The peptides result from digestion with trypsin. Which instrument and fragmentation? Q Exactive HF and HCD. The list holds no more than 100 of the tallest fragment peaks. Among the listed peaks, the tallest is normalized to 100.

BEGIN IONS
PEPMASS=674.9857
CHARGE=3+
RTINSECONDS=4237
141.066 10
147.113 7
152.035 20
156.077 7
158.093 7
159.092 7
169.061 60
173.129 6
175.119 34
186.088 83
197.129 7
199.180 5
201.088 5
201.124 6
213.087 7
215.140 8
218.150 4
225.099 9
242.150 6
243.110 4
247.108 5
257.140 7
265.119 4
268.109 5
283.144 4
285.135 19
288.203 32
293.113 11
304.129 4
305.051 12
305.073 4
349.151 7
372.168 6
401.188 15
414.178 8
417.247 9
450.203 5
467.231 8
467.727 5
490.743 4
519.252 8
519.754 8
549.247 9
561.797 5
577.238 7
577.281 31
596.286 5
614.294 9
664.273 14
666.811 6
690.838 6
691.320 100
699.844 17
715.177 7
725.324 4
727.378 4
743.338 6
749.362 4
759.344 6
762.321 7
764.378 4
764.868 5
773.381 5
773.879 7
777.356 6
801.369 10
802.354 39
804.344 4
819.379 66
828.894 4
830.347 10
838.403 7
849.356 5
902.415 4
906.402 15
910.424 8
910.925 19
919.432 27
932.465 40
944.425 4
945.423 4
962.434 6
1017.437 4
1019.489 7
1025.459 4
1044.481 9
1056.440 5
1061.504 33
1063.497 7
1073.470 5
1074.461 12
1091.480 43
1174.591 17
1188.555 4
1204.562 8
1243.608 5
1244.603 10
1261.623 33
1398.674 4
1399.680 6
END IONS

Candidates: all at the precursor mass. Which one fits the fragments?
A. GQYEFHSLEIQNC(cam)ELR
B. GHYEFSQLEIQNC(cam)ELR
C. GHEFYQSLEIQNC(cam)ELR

Answer: A
b and y ions matched in the spectrum: 22 for A, 14 for B and 16 for C.

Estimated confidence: 99%
Labelled peaks: a2 (158.093); b2-NH3 (169.061); int. SL-CO (173.129); y1 (175.119); b2 (186.088); int. SL (201.124); int. HS (225.099); int. IQ (242.150); int. QN (243.110); int. FH-CO (257.140); int. YE-CO (265.119); int. FH (285.135); y2 (288.203); int. YE (293.113); b3 (349.151); int. FHS (372.168); y6-H2O 2+ (401.188); int. EFH (414.178); y3 (417.247); int. YEFH (577.238); y4 (577.281); b11 2+ (666.811); y11-H2O 2+ (690.838); y5 (691.320); y11 2+ (699.844); b6 (762.321); y12-H2O 2+ (764.378); y12-NH3 2+ (764.868); y12 2+ (773.381); y12 2+ iso1 (773.879); y6-H2O (801.369); y6-NH3 (802.354); y6 (819.379); y13-H2O 2+ (828.894); b7 (849.356); y14-H2O 2+ (910.424); y14-NH3 2+ (910.925); y14 2+ (919.432); y7 (932.465); b8-H2O (944.425); b8-H2O iso1 (945.423); b8 (962.434); y8-NH3 (1044.481); y8 (1061.504); b9-H2O (1073.470); b9-NH3 (1074.461); b9 (1091.480); y9 (1174.591); b10 (1204.562); y10-H2O (1243.608); y10-NH3 (1244.603); y10 (1261.623); y11 (1398.674); y11 iso1 (1399.680)